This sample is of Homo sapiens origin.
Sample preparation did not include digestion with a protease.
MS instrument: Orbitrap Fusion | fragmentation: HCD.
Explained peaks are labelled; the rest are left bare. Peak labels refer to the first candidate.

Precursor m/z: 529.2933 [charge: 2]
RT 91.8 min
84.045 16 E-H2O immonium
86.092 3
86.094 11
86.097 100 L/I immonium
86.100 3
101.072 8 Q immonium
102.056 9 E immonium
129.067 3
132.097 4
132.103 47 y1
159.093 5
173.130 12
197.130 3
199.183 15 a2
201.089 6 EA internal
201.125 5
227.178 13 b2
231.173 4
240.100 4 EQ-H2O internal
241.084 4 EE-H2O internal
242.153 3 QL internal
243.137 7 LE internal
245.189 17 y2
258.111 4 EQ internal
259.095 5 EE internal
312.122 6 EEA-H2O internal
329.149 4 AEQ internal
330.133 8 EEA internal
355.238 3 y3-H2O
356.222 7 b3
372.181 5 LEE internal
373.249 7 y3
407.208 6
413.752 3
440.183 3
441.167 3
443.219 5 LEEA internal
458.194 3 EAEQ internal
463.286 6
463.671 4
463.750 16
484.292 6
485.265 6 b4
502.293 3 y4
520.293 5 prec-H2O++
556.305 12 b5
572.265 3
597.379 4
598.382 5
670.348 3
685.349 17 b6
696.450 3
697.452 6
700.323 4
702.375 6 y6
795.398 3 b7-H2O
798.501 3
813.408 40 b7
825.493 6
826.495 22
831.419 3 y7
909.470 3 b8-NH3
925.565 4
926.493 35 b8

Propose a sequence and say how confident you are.
#1 LLEEAEQLL | secure, 99%